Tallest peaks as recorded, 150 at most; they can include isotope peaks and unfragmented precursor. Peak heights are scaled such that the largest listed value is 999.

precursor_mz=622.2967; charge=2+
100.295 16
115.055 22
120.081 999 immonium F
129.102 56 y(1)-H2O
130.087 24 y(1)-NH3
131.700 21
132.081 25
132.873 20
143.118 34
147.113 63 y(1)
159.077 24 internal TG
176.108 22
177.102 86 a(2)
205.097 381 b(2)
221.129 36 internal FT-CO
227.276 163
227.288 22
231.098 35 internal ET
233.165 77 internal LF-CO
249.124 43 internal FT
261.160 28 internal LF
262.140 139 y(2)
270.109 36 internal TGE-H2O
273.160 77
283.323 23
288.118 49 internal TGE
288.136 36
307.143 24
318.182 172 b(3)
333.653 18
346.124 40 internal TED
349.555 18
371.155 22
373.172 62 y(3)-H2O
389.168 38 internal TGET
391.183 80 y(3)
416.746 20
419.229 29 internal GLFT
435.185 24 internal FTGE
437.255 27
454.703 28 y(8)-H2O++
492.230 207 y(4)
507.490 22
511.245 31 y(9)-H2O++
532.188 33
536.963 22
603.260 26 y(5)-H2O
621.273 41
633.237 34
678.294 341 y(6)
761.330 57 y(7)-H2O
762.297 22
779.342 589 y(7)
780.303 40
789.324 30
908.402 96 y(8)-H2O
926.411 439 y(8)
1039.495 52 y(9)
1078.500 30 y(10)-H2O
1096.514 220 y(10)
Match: FGLFTGETEDK, probability 0.99
Modified residues: none; Monoisotopic mass: 1242.5768 Da; Error: +1.6 ppm; Cleavages seen: 9 of 10; Specificity: one end was not made by the enzyme; Residues whose order the peaks leave open: G6-E7

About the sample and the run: Proteolytic enzyme: trypsin. Precursor fragmentation: HCD.